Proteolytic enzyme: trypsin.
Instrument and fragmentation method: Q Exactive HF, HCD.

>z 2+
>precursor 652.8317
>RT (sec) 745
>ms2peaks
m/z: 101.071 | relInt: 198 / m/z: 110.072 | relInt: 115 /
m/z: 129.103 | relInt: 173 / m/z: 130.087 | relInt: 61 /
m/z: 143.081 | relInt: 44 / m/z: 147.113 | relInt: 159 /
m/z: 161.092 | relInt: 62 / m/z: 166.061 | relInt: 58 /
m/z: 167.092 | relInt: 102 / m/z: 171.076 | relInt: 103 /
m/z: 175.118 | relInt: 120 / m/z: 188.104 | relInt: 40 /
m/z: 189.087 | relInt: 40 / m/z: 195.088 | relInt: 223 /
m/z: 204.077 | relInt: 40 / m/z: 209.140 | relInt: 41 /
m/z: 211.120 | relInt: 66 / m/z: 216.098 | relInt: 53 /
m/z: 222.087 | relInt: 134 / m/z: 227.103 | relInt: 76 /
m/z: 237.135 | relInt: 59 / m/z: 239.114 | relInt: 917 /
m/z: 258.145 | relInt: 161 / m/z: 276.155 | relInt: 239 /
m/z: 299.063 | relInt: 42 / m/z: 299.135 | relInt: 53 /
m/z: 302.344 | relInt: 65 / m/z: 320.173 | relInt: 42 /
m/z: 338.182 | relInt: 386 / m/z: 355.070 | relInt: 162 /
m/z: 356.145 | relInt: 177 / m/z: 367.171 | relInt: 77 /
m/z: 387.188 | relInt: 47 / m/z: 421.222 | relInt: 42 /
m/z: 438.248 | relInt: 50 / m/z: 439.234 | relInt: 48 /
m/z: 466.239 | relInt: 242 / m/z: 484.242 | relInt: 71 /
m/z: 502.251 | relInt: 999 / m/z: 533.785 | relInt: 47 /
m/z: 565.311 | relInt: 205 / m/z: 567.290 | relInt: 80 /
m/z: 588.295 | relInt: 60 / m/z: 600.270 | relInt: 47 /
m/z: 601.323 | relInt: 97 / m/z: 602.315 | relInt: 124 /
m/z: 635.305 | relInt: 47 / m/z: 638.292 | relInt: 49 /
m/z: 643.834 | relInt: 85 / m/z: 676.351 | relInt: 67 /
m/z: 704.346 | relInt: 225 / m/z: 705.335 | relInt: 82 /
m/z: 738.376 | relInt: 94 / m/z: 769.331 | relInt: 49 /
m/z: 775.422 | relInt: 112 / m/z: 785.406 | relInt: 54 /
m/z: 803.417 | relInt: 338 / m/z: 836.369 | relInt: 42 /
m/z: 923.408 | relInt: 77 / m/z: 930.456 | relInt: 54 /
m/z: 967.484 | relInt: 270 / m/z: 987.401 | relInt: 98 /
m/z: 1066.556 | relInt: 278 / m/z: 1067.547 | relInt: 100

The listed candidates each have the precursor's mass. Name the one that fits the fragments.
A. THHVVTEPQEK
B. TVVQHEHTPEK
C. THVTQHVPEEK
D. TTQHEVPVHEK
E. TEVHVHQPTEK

C, that is, THVTQHVPEEK.

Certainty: 0.99
Labelled peaks: 101.071 [immonium Q], 110.072 [immonium H], 129.103 [y1-H2O], 130.087 [y1-NH3], 147.113 [y1], 209.140 [int. HV-CO], 211.120 [a2], 227.103 [int. PE], 237.135 [int. HV], 239.114 [b2], 258.145 [y2-H2O], 276.155 [y2], 320.173 [b3-H2O], 338.182 [b3], 356.145 [int. PEE], 367.171 [int. TQH], 387.188 [y3-H2O], 421.222 [b4-H2O], 439.234 [b4], 466.239 [int. HVTQ], 484.242 [y8^2+], 502.251 [y4], 533.785 [y9^2+], 567.290 [b5], 601.323 [y5], 602.315 [y10^2+], 643.834 [parent-H2O^2+], 676.351 [a6], 704.346 [b6], 738.376 [y6], 775.422 [a7], 785.406 [b7-H2O], 803.417 [b7], 967.484 [y8], 1066.556 [y9]